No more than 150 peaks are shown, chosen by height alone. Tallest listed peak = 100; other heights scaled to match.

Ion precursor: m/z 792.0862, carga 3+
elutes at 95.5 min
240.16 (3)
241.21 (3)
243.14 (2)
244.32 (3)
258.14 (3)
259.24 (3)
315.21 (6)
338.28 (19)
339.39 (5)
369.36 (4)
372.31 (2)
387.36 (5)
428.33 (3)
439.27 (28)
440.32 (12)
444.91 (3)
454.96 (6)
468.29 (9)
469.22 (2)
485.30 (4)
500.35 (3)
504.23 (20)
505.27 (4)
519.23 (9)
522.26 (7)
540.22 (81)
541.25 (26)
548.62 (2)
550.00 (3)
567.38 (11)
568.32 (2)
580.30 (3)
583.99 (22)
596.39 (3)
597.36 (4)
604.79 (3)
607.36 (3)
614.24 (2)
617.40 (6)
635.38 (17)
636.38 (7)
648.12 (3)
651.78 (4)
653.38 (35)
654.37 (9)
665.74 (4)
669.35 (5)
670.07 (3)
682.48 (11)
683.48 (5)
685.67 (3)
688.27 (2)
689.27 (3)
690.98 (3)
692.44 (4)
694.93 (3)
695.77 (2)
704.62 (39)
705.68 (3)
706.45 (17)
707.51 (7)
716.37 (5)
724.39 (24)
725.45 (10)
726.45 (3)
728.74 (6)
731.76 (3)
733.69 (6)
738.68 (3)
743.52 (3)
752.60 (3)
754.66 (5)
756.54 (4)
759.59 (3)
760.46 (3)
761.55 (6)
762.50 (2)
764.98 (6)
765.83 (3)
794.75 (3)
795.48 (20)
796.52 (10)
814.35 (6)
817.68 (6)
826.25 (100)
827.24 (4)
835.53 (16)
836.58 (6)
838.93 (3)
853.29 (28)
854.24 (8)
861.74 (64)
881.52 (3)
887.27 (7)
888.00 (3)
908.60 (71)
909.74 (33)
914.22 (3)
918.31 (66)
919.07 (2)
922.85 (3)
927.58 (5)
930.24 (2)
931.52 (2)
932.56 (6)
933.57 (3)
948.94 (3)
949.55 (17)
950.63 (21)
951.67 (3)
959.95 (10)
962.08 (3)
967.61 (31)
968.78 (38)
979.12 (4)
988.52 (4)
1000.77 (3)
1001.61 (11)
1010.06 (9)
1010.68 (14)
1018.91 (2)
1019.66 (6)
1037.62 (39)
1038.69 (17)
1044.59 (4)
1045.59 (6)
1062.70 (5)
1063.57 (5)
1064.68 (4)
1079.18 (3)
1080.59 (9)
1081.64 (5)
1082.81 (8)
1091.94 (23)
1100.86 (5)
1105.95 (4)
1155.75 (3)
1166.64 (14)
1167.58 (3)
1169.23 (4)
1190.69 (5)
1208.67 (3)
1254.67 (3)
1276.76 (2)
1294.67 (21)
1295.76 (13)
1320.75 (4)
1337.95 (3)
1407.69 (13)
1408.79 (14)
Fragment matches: y2 +YR 338.28, y3 +T 439.27, y4 +T 540.22, y5 +L 653.38, y6 +A 724.39, y8 +NE 967.61, y9 +L 1080.59, y10 +Q 1208.67, y11++ +E 669.35, b1 +[iTRAQ8plex]-Y 468.29, b2 +V 567.38, b3 +D 682.48, b4 +L 795.48, b5 +I 908.60, b6 +E 1037.62, b7 +E 1166.64, b7++ 583.99, b8 +Q 1294.67, b9 +L 1407.69, b9++ 704.62, b11++ +NE 826.25, b12++ +A 861.74, b13++ +L 918.31, b14++ +T 968.78, y4-H2O 522.26, y5-H2O 635.38, y6-H2O 706.45, y7-H2O 835.53, b15-H2O++ 1010.06, b1 M+1 469.22, y4 M+1 541.25, b2 M+1 568.32, b3 M+1 683.48, y6-H2O M+1 707.51, y6 M+1 725.45, b4 M+1 796.52, y7-H2O M+1 836.58, b5 M+1 909.74, b6 M+1 1038.69, y9 M+1 1081.64, b7 M+1 1167.58, b8 M+1 1295.76, b9 M+1 1408.79
Shortlist:
1. [iTRAQ8plex]-YVDLIEEQLNEALTTYR [0.99]
PTMs: an iTRAQ 8-plex tag on the N-terminus | Share of listed intensity explained: 65% | Bonds covered: 14 of 16 | Order not fixed by the main ion series: N10-E11, Y16-R17

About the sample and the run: The analysed material came from Rattus rattus. Sample details: material: INS-1E insulinoma cells; strain: INS-1E. The proteins were cleaved with trypsin. For these measurements the instrument was LTQ Orbitrap Velos and fragmentation was done by CID. Expect fragment mass errors of up to 0.5 m/z.